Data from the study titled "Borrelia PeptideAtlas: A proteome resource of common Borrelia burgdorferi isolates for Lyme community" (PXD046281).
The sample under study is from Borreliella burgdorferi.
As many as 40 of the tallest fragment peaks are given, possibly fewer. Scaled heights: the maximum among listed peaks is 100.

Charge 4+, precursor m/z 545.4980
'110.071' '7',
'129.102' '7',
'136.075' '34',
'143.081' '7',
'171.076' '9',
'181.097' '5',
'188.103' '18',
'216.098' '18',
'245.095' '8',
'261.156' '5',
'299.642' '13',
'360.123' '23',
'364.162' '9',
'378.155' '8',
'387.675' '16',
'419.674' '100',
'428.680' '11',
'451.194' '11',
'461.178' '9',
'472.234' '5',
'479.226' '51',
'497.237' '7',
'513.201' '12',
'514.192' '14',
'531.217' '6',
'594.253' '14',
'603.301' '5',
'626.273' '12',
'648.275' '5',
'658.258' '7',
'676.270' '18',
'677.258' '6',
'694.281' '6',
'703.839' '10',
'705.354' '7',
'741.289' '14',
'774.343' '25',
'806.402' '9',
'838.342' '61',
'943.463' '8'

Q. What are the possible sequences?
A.
1. SGC[Carbamidomethyl]HAIM[Oxidation]NSYVHTSNDKNK | 0.99

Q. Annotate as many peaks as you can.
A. 261.156 (y2) | 705.354 (y6) | 806.402 (y7) | 943.463 (y8) | 472.234 (y8++) | 603.301 (y10++) | 703.839 (y12++) | 626.273 (b6) | 129.102 (y1-H2O) | 378.155 (b7-H2O++) | 110.071 (Imm-H) | 136.075 (Imm-Y)

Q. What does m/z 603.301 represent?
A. The peak at m/z 603.301 is assigned to y10++, which represents the last 10 residues (YVHTSNDKNK), charge 2+.

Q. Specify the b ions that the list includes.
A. b6.

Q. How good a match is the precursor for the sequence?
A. Theory gives m/z 545.4968; the error is then +2.1 ppm.